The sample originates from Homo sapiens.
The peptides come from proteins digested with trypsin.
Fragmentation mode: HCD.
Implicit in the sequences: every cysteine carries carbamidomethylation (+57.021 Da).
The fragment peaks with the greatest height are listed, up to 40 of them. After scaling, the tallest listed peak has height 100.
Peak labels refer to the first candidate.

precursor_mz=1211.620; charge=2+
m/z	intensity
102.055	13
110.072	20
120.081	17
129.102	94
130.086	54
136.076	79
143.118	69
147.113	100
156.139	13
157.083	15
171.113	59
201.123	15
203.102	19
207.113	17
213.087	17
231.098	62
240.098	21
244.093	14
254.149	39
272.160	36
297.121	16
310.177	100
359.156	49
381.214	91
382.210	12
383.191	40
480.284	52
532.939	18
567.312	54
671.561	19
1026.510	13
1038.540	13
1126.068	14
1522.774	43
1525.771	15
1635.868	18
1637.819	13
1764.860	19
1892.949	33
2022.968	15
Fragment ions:
147.113 → y1
310.177 → y2
381.214 → y3
480.284 → y4
567.312 → y5
1522.774 → y13
1635.868 → y14
1126.068 → y20 2+
171.113 → b2
272.160 → b3
129.102 → y1-H2O
130.086 → y1-NH3
254.149 → b3-H2O
383.191 → b4-H2O
143.118 → a2
201.123 → internal-VT
203.102 → internal-TE-CO
213.087 → internal-TE-H2O
231.098 → internal-TE
244.093 → internal-NE
359.156 → internal-TEQ
102.055 → immonium E
136.076 → immonium Y
Candidate: AVTEQGAELSNEERNLLSVAYK as its M+1 isotope - high
Molecular formula: C103H169N29O38; Explained intensity: 80%; Source protein: 14-3-3 protein theta (YWHAQ, P27348); Residues the ladder does not order: A1-V2, E4-E8, S10-L17